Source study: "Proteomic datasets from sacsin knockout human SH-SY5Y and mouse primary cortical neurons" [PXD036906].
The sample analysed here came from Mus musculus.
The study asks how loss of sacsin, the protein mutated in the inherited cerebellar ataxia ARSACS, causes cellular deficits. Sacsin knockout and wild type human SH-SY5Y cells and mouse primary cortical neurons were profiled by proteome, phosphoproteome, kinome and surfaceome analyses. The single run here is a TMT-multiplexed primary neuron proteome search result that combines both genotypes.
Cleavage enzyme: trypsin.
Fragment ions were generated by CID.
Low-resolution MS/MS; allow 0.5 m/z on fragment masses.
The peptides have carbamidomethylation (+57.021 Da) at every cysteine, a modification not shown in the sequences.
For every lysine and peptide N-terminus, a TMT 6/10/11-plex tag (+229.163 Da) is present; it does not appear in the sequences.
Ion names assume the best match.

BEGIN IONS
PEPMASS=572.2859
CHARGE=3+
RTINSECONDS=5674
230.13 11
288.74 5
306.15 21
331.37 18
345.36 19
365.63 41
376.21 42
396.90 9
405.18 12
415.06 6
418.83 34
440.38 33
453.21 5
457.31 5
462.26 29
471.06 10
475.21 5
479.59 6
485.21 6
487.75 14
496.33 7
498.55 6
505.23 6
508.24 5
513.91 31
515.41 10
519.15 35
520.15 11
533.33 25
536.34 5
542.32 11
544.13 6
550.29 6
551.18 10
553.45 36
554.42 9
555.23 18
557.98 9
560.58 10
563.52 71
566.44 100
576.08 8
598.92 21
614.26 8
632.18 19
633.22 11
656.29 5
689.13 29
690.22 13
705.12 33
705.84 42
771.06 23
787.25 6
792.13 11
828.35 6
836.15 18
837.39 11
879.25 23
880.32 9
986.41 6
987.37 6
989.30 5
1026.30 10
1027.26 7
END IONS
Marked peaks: 306.15 = y2, 396.90 = y6 2+, 405.18 = y3, 440.38 = y7 2+, 453.21 = b5-H2O 2+, 462.26 = b5 2+, 513.91 = y8 2+, 519.15 = y4, 520.15 = y4 iso1, 533.33 = b6-H2O 2+, 542.32 = b6 2+, 566.44 = parent-H2O 3+, 576.08 = b2, 598.92 = b7 2+, 632.18 = y5, 689.13 = b3, 690.22 = b3 iso1, 705.84 = b9 2+, 771.06 = b10 2+, 792.13 = y6, 836.15 = b4, 879.25 = y7, 880.32 = y7 iso1, 1026.30 = y8, 1027.26 = y8 iso1
ID: CWIFSCLNVMR
P(correct): 99%
Also possible: n/a
Calculated monoisotopic mass: 1713.8356 Da
Error: +0.1 ppm
Matched intensity: 51%
Bond coverage: 9 of 10
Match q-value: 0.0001
Source protein: Bleomycin hydrolase (Blmh, Q8R016)
Species: Mus musculus
Measured neutral mass: 1713.836 Da
Order not shown by the fragments: C1-W2